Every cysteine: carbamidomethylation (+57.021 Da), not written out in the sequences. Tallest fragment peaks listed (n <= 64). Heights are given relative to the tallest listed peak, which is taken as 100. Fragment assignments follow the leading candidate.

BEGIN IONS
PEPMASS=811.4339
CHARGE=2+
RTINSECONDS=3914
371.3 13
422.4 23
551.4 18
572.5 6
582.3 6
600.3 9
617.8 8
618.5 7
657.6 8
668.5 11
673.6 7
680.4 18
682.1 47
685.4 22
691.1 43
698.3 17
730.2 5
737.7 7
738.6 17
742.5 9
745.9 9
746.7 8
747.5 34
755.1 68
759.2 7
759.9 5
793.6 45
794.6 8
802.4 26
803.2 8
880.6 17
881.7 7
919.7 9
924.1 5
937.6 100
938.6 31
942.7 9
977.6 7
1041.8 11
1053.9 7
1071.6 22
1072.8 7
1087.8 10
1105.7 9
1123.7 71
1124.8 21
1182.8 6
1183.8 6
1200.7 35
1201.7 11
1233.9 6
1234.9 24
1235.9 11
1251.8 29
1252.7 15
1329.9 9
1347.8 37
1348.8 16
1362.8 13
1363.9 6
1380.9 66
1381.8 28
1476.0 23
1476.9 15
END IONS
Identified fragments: 422.4 y3 +FKK, 551.4 y4 +E, 680.4 y5 +E, 793.6 y6 +L, 880.6 y7 +S, 937.6 y8 +G, 1123.7 y9 +W, 1251.8 y10 +Q, 1380.9 y11 +E, 691.1 y11++, 755.1 y12++ +K, 371.3 b3 +IKE, 685.4 b5 +QW, 742.5 b6 +G, 942.7 b8 +SL, 1071.6 b9 +E, 1200.7 b10 +E, 1347.8 b11 +F, 1476.0 b12 +K, 738.6 b12++, 919.7 y8-H2O, 1105.7 y9-H2O, 1362.8 y11-H2O, 682.1 y11-H2O++, 668.5 b5-NH3, 1182.8 b10-H2O, 1183.8 b10-NH3, 802.4 parent-H2O++, 794.6 y6 13C, 881.7 y7 13C, 938.6 y8 13C, 1072.8 b9 13C, 1124.8 y9 13C, 1201.7 b10 13C, 1252.7 y10 13C, 1348.8 b11 13C, 1363.9 y11-H2O 13C, 1381.8 y11 13C, 1476.9 b12 13C
Matches: {"IKEQWGSLEEFKK": "firm"}
Theoretical neutral mass: 1620.8512 Da; Mass error: +1.3 ppm; Explained intensity: 80%; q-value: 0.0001; Organism: Staphylococcus aureus; Neutral mass: 1620.853 Da

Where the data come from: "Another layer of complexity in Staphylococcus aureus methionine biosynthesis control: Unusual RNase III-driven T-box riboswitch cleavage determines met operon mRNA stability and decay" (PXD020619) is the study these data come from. Origin (species): Staphylococcus aureus subsp. aureus str. Newman. The peptides come from proteins digested with trypsin. Fragmentation type: CID. Low-resolution MS/MS; allow 0.5 m/z on fragment masses.